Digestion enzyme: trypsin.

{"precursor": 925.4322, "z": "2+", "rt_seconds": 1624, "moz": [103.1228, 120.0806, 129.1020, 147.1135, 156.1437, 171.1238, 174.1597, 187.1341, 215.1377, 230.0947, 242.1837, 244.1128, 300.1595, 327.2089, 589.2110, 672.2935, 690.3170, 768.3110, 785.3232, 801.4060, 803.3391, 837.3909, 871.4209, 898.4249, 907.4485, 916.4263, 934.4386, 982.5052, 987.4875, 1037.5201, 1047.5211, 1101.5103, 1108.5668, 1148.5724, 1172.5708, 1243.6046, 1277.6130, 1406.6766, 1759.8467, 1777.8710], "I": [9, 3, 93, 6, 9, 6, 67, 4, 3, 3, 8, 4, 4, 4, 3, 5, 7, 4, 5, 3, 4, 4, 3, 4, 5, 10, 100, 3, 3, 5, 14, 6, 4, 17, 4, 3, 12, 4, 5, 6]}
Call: ITDNEETLPFGQNESR (firm, 99%)
Molecular formula: C77H120N22O31
Precursor mass error: +0.5 ppm
Matched intensity: 39%
Backbone bonds with an ion: 7 of 15
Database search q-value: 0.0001
Residues the ladder does not order: I1-T2, D3-E5, G11-R16
Peak labels:
ion	m/z
Imm-F	120.0806
b2	215.1377
y6	690.3170
b7-H2O	785.3232
b7	803.3391
y7	837.3909
b8-H2O	898.4249
b8	916.4263
y8	934.4386
y9	1047.5211
y10	1148.5724
y11	1277.6130